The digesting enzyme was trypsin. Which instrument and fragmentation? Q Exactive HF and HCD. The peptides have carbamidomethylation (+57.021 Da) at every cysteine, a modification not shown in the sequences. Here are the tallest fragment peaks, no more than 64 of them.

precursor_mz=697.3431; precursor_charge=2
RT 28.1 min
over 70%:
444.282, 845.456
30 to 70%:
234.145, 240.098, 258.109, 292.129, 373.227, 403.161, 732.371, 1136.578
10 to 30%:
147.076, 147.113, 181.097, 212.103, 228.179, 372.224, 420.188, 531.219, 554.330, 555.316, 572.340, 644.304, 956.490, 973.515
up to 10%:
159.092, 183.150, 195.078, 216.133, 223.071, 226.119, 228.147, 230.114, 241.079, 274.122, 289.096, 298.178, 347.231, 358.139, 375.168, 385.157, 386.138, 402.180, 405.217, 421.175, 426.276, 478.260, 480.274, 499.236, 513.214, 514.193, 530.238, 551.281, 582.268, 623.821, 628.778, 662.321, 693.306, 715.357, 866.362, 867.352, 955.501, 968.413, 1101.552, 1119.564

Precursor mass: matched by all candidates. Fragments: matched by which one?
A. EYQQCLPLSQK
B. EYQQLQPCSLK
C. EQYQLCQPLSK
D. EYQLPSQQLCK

It is C, EQYQLCQPLSK. Tally of matched b and y ions: 7 for A, 9 for B, 12 for C and 5 for D.

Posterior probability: 0.99
Identified fragments:
y4+ 444.282
y7+ 845.456
y6+ 732.371
y9+ 1136.578
QY internal 292.129
b2-H2O+ 240.098
b2+ 258.109
b3-H2O+ 403.161
y2+ 234.145
y8+ 973.515
y8-NH3+ 956.490
b4-H2O+ 531.219
y5-NH3+ 555.316
y1+ 147.113
QYQ internal 420.188
y5-H2O+ 554.330
b5-H2O+ 644.304
y5+ 572.340
b2-NH3+ 241.079
CQ internal 289.096
QLC internal 402.180
y8-H2O++ 478.260
y2-H2O+ 216.133
b3+ 421.175
y4-H2O+ 426.276
y8-H2O+ 955.501
y3+ 347.231
LCQP internal 499.236
b5+ 662.321
PLS internal 298.178
QP internal 226.119
LC internal 274.122
YQL internal 405.217
QLCQ internal 530.238
a2+ 230.114
y10-H2O++ 623.821